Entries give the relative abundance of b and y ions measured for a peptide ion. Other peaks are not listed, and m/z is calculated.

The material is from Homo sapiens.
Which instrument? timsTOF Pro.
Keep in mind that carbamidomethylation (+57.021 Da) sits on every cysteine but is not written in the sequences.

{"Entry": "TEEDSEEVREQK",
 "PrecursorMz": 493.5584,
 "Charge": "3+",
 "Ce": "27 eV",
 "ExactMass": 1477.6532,
 "ms2": [[231.098,179,"b2"],[275.171,210,"y2"],[330.195,611,"y5²⁺"],[360.140,617,"b3"],[404.214,74,"y3"],[502.754,525,"y8²⁺"],[560.267,420,"y9²⁺"],[560.315,358,"y4"],[562.199,333,"b5"],[602.752,296,"b10²⁺"],[624.789,1000,"y10²⁺"],[659.383,327,"y5"],[689.310,173,"y11²⁺"],[788.426,68,"y6"],[917.469,62,"y7"],[1004.501,259,"y8"],[1119.528,154,"y9"]]}

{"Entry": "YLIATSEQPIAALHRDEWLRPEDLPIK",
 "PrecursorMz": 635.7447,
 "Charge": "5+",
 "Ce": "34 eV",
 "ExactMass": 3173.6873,
 "ms2": [[277.155,506,"b2"],[357.250,747,"y3"],[390.239,460,"b3"],[461.276,678,"b4"],[470.334,644,"y4"],[562.324,609,"b5"],[698.385,1000,"y11²⁺"],[778.398,391,"b7"],[811.456,322,"y7"],[902.479,276,"y14²⁺"],[959.021,149,"y15²⁺"],[994.539,345,"y16²⁺"],[1030.058,586,"y17²⁺"],[1086.600,437,"y18²⁺"],[1135.126,724,"y19²⁺"],[1307.193,115,"y22²⁺"]]}

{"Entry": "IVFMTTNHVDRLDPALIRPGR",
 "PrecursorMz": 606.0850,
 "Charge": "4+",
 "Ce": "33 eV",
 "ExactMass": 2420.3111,
 "ms2": [[329.193,168,"y3"],[356.235,198,"y6²⁺"],[360.228,223,"b3"],[440.280,1000,"y8²⁺"],[554.335,176,"y10²⁺"],[592.316,173,"b5"],[598.378,148,"y5"],[632.386,118,"y11²⁺"],[807.963,176,"y14²⁺"],[864.984,30,"y15²⁺"],[879.552,27,"y8"],[1031.552,198,"y18²⁺"],[1107.663,80,"y10"]]}

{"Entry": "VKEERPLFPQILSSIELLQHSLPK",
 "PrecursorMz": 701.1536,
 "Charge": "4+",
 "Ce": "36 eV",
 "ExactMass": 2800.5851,
 "ms2": [[244.166,539,"y2"],[355.203,608,"y6²⁺"],[444.282,363,"y4"],[500.285,382,"b8²⁺"],[532.809,480,"y9²⁺"],[548.811,657,"b9²⁺"],[581.341,853,"y5"],[589.351,284,"y10²⁺"],[612.840,304,"b10²⁺"],[642.357,559,"b5"],[669.382,1000,"b11²⁺"],[676.383,431,"y12²⁺"],[709.399,108,"y6"],[725.924,196,"b12²⁺"],[822.483,373,"y7"],[852.494,216,"b7"],[853.496,108,"y15²⁺"],[869.499,98,"b15²⁺"],[902.022,235,"y16²⁺"],[934.020,490,"b16²⁺"],[935.567,206,"y8"],[990.562,274,"b17²⁺"],[999.562,216,"b8"],[1064.610,706,"y9"],[1096.615,500,"b9"],[1223.179,108,"b21²⁺"],[1224.674,412,"b10"],[1351.758,216,"y12"],[1351.766,804,"y23²⁺"]]}

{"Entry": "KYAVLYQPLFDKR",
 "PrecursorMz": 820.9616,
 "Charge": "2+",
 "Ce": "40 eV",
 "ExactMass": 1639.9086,
 "ms2": [[292.166,367,"b2"],[303.214,1000,"y2"],[363.203,833,"b3"],[418.241,508,"y3"],[462.271,875,"b4"],[565.309,358,"y4"],[575.355,867,"b5"],[678.393,392,"y5"],[738.419,433,"b6"],[775.446,750,"y6"],[866.477,675,"b7"],[903.505,708,"y7"],[963.530,83,"b8"],[1066.568,675,"y8"],[1179.652,558,"y9"],[1278.720,275,"y10"],[1338.709,225,"b11"],[1349.758,592,"y11"],[1466.804,192,"b12"],[1512.821,317,"y12"]]}

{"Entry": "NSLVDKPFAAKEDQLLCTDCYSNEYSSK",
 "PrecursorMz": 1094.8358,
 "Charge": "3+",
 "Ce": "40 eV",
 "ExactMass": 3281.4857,
 "ms2": [[202.082,1000,"b2"],[315.166,146,"b3"],[414.235,390,"b4"],[484.240,854,"y4"],[529.262,281,"b5"],[586.327,634,"b11²⁺"],[650.848,646,"b12²⁺"],[657.357,451,"b6"],[708.362,829,"b13²⁺"],[727.326,256,"y6"],[772.391,805,"b14²⁺"],[828.933,537,"b15²⁺"],[885.475,281,"b16²⁺"],[965.491,756,"b17²⁺"],[1155.996,854,"y19²⁺"],[1313.575,366,"y22²⁺"]]}